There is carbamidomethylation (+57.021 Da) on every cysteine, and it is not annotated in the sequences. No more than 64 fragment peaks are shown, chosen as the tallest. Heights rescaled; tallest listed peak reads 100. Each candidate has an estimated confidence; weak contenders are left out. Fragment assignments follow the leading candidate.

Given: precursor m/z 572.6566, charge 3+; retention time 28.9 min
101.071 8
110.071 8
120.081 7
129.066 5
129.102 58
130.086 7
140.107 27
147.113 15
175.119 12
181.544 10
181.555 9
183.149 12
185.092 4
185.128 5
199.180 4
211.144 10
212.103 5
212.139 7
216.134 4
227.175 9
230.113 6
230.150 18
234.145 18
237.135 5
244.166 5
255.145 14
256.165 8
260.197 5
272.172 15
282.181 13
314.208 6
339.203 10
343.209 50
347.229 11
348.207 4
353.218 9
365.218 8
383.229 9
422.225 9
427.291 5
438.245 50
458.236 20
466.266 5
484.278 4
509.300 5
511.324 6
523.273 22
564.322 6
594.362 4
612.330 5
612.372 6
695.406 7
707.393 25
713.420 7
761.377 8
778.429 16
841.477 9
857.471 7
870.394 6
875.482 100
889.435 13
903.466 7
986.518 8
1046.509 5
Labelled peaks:
| m/z | ion |
|---|---|
| 101.071 | imm(Q) |
| 129.102 | y1-H2O |
| 130.086 | y1-NH3 |
| 147.113 | y1 |
| 183.149 | internal-PL-CO |
| 185.128 | internal-LA |
| 211.144 | internal-PL |
| 212.103 | internal-TQ-H2O |
| 212.139 | b2-H2O |
| 216.134 | y2-H2O |
| 230.113 | internal-TQ |
| 230.150 | b2 |
| 234.145 | y2 |
| 256.165 | b5++ |
| 282.181 | internal-PLA |
| 348.207 | b7-H2O++ |
| 353.218 | internal-PAK[Propionyl] |
| 383.229 | internal-PLAT |
| 422.225 | y4 |
| 438.245 | y8++ |
| 484.278 | internal-PLATT |
| 511.324 | b5 |
| 523.273 | y5 |
| 594.362 | b6-H2O |
| 612.372 | b6 |
| 695.406 | b7-H2O |
| 707.393 | y6 |
| 713.420 | b7 |
| 778.429 | y7 |
| 841.477 | b8 |
| 857.471 | y8-H2O |
| 875.482 | y8 |
| 986.518 | y9-NH3 |
Hits:
* TKPLATTQPAK[Propionyl]TSTSK - high, 90%
PTMs: propionylation on K11
Calculated mass: 1714.9465 Da
Intensity explained: 62%
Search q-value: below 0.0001
Organism: Homo sapiens

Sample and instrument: The study covers Escherichia coli and Homo sapiens. Sample details: strain: A549; material: cells; treatment: no fixation; dose: 1 mM labeling reagent; time: 30 min labeling; medium: Ham's F-12K with 10% FBS. Digestion protease: trypsin. MS2 spectra: HCD, acquired on Orbitrap Eclipse.